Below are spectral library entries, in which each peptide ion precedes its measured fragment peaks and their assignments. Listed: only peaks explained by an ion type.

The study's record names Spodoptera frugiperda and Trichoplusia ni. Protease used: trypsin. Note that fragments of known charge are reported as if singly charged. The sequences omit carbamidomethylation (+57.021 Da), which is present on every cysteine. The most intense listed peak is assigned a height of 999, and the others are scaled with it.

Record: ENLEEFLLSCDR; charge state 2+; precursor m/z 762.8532
120.081(444) <imm. F>
158.092(59) <y1-NH3>
175.119(799) <y1>
200.139(101) <int. NL-CO>
201.123(127) <int. LS>
215.139(113) <int. LE-CO>
216.098(110) <a2>
226.082(536) <b2-H2O>
227.065(52) <b2-NH3>
228.134(99) <int. NL>
241.082(106) <int. EE-H2O>
243.134(281) <int. LE>
244.093(831) <b2>
259.091(219) <int. EE>
277.118(73) <int. EF>
290.146(80) <y2>
339.166(337) <b3-H2O>
340.151(93) <b3-NH3>
357.177(242) <b3>
372.176(147) <int. LEE>
406.160(92) <int. EEF>
433.150(68) <y3-NH3>
450.176(276) <y3>
468.208(122) <b4-H2O>
469.196(59) <b4-NH3>
486.218(73) <b4>
520.181(104) <y4-NH3>
537.208(974) <y4>
597.246(141) <b5-H2O>
615.261(64) <b5>
633.267(77) <y5-NH3>
650.292(899) <y5>
910.443(999) <y7>
1021.474(175) <y8-H2O>
1039.486(917) <y8>
1150.521(142) <y9-H2O>
1168.529(719) <y9>
1281.613(290) <y10>
Confidence: near certain

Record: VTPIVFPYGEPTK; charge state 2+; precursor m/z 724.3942
120.081(116) <imm. F>
129.102(317) <y1-H2O>
130.086(59) <y1-NH3>
136.076(91) <imm. Y>
147.113(131) <y1>
171.113(39) <int. TP-CO>
173.129(193) <a2>
183.149(999) <int. PI-CO>
185.165(33) <int. IV-CO>
199.108(72) <int. TP>
201.123(135) <b2>
211.144(862) <int. PI>
213.160(31) <int. IV>
233.129(49) <int. PY-CO>
248.161(43) <y2>
261.124(56) <int. PY>
280.165(71) <b3-H2O>
310.213(411) <int. PIV>
318.145(38) <int. PYG>
327.203(65) <y3-H2O>
345.213(501) <y3>
411.260(50) <b4>
447.187(176) <int. PYGE>
457.283(59) <int. PIVF>
531.278(136) <y5>
694.335(71) <y6>
773.386(57) <y7-H2O>
791.393(752) <y7>
920.449(34) <y8-H2O>
938.461(439) <y8>
1037.530(380) <y9>
1150.612(74) <y10>
1247.667(89) <y11>
Confidence: near certain